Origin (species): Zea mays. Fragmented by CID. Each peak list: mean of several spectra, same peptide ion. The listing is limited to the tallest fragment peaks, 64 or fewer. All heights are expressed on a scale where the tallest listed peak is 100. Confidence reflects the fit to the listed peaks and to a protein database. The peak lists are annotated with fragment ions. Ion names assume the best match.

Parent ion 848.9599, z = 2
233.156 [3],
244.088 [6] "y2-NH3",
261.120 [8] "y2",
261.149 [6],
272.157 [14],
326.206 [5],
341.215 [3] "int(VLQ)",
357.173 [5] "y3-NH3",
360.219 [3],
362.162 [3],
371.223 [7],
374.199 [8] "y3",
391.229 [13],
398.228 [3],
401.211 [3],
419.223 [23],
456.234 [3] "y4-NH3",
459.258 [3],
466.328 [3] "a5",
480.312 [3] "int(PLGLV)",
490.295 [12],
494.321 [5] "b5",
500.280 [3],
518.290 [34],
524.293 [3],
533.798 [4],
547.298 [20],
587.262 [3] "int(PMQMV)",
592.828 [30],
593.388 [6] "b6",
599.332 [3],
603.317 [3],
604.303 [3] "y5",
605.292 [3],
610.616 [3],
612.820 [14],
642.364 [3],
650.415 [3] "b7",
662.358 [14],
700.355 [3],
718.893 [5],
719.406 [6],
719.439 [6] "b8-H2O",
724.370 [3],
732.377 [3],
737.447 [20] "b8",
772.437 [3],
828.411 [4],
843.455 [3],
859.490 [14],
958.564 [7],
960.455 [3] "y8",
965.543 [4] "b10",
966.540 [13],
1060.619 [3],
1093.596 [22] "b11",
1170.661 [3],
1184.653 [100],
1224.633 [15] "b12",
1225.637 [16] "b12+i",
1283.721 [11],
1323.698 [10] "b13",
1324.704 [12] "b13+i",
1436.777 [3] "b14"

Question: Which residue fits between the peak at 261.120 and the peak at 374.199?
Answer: Here the gap is 113.079, a match for leucine or isoleucine (L/I) with its residue mass of 113.084.

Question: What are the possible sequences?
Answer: {"IPLGLVGSPMQMVLQN": 0.99}